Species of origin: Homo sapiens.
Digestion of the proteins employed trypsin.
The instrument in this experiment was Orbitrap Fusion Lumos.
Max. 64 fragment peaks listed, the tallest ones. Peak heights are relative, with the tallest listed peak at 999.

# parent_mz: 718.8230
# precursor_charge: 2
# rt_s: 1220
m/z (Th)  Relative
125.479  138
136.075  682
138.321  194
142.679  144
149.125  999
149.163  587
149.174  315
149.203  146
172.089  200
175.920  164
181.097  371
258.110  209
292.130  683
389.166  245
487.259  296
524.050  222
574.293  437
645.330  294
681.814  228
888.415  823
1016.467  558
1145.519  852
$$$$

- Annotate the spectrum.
  487.26 y4
574.29 y5
645.33 y6
888.42 y9
1016.47 y10
1145.52 y11
292.13 b2
258.11 int(QE)
136.08 imm Y

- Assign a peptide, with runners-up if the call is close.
  YQEQGGEASPQSR
Posterior probability: 99%

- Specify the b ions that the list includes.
  b2.